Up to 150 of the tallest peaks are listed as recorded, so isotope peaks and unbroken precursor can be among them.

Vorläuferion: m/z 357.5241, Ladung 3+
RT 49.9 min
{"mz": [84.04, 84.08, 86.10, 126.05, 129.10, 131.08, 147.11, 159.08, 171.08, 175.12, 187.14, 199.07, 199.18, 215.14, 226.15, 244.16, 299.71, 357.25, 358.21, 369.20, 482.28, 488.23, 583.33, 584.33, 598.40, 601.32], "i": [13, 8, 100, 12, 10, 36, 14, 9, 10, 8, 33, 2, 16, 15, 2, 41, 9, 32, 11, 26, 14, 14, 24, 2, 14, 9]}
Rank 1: ESGTITLGHR (0.90)
Error: -1.1 ppm; Share of listed intensity explained: 61%; Bonds covered: 4 of 9; Organism: Pseudomonas putida; Observed mass: 1069.550 Da
Interpreted peaks: {"84.04": "E-H2O immonium", "86.10": "L/I immonium", "131.08": "GT-CO internal", "159.08": "GT internal", "175.12": "y1", "187.14": "TI-CO internal", "199.07": "b2-H2O", "215.14": "TI internal", "369.20": "y3", "482.28": "y4", "488.23": "b5", "583.33": "y5", "584.33": "y5 iso1"}

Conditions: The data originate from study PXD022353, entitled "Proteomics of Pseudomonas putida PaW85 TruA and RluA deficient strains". Origin (species): Pseudomonas putida KT2440. Digestion of the proteins employed trypsin. Tandem mass spectra were obtained on LTQ Orbitrap XL.